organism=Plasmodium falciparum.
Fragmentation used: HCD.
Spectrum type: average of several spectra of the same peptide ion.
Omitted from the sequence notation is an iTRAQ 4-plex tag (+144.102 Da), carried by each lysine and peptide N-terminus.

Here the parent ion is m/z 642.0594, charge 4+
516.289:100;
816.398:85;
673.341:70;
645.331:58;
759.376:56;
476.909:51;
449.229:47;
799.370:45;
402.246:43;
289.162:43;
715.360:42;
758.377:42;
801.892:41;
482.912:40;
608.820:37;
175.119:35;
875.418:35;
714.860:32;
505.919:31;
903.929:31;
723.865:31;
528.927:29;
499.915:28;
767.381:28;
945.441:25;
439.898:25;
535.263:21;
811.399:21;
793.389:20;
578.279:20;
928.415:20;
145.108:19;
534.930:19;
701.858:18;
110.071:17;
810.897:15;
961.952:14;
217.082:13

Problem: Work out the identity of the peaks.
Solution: y1+ +R = 175.119, y2+ +N = 289.162, y3+ +L = 402.246, y4+ +N = 516.289, y5+ +E = 645.331, y6+ +N = 759.376, y7+ +G = 816.398, y8+ +E = 945.441, b9++ = 608.820, b10++ +E = 673.341, b10+++ = 449.229, b11++ +T = 723.865, b11+++ = 482.912, b12++ +S = 767.381, b13++ +S = 810.897, b14++ +E = 875.418, b15++ +G = 903.929, y7-NH3+ = 799.370, y8-NH3+ = 928.415, b11-H2O++ = 714.860, b12-H2O++ = 758.377, b13-H2O++ = 801.892, SE internal = 217.082, imm(H) = 110.071, cleaved tag = 145.108, b11-H2O++ isotope = 715.360, b13++ isotope = 811.399

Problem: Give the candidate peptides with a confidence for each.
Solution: IGHENVRHEETSSEGNENLNR, high

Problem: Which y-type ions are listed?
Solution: y1, y2, y3, y4, y5, y6, y7 and y8.